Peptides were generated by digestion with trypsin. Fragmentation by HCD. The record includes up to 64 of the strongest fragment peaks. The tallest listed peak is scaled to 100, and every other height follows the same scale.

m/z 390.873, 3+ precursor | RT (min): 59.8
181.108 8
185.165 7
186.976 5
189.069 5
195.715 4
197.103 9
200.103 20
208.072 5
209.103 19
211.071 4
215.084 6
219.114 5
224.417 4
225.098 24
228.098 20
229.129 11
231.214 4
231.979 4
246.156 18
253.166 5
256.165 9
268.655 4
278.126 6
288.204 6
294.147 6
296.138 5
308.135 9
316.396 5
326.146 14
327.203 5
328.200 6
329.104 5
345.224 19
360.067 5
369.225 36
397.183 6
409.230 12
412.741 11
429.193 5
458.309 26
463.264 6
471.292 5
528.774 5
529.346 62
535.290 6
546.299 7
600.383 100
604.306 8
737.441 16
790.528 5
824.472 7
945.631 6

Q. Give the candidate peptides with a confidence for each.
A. GGMTSHAALVAR (0.99)

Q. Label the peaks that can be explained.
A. y2+ +AR = 246.156, y3+ +V = 345.224, y4+ +L = 458.309, y5+ +A = 529.346, y6+ +A = 600.383, y7+ +H = 737.441, y7++ = 369.225, y8+ +S = 824.472, y8++ = 412.741, y9++ +T = 463.264, y2-NH3+ = 229.129, y3-NH3+ = 328.200, internal HA-CO = 181.108, internal GM = 189.069, internal SH-CO = 197.103, internal HA = 209.103, internal SH = 225.098, internal AAL = 256.165, internal SHA-H2O = 278.126, internal SHA = 296.138, internal TSH-H2O = 308.135, internal TSH = 326.146, internal TSHA = 397.183

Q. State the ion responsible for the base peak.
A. m/z 600.383 represents y6+, namely the last 6 residues (AALVAR), charge 1+.

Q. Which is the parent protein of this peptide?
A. Pyruvate, phosphate dikinase (ppd, Q8KBV0), residues 476 to 487.